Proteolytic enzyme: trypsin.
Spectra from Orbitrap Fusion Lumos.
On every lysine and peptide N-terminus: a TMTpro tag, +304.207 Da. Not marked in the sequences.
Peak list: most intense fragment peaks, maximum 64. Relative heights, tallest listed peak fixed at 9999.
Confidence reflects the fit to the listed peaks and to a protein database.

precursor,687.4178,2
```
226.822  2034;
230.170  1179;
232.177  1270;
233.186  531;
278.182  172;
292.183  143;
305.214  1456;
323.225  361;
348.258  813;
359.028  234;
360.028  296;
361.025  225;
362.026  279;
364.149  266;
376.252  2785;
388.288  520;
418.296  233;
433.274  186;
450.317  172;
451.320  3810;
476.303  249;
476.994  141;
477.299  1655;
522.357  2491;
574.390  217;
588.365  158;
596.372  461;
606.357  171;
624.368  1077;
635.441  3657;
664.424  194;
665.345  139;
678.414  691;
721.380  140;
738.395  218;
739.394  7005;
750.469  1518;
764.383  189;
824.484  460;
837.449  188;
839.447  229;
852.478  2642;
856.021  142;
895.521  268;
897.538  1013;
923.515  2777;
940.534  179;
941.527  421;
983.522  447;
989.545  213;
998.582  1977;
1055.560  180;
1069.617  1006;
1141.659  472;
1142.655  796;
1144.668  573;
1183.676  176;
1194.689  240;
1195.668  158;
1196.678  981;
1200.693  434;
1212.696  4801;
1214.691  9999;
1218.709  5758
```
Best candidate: ATFDLAK (99%)
Elemental formula: C51[13C]14H106N10[15N]4O17 | Precursor mass error: -0.1 ppm | Intensity explained: 50% | Backbone bonds with an ion: 6 of 6 | Neutral mass: 1372.821 Da | Order not shown by the fragments: none
What each peak is: [(305.214, "whole tag"), (348.258, "a1"), (364.149, "internal-TFD"), (376.252, "b1"), (451.320, "y1"), (477.299, "b2"), (522.357, "y2"), (596.372, "a3"), (606.357, "b3-H2O"), (624.368, "b3"), (635.441, "y3"), (678.414, "parent-H2O^2"), (721.380, "b4-H2O"), (739.394, "b4"), (750.469, "y4"), (824.484, "a5"), (852.478, "b5"), (895.521, "a6"), (897.538, "y5"), (923.515, "b6"), (998.582, "y6")]